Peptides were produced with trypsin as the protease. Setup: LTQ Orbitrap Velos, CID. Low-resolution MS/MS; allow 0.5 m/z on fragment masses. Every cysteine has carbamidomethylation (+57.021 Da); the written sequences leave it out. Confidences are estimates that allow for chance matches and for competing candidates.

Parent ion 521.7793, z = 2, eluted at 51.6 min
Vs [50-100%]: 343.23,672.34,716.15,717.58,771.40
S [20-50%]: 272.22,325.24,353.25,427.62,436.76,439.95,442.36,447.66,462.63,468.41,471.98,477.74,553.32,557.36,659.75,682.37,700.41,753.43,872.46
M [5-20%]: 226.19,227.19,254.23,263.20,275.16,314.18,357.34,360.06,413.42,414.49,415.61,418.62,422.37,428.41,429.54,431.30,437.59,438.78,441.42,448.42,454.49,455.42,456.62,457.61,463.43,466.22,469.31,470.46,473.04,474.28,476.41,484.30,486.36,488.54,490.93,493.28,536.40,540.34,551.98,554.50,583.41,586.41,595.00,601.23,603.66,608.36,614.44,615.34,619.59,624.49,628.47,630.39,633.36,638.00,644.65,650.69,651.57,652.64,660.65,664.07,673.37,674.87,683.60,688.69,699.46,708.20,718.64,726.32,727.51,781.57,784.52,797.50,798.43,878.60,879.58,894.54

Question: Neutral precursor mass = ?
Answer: 1041.544 Da; that is (m/z − 1.00728) times 2.

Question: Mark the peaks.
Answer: y(3) (343.23), y(4) (442.36), y(5) (557.36), y(6) (672.34), y(7) (771.40), y(8) (872.46), y(8) 2+ (436.76), b(5) (486.36), b(6) (601.23), b(7) (700.41), y(3)-H2O (325.24), b(4)-H2O (353.25), b(7)-H2O (682.37), y(2)-H2O or b(3)-H2O (254.23), y(2) or b(3) (272.22), b(8)-H2O or y(7)-H2O (753.43), y(6) iso1 (673.37)

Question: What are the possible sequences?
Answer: GLTVDDVAPR
Estimated probability: 99%

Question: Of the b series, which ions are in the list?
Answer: b5, b6 and b7.

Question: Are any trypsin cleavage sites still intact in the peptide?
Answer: No missed cleavages.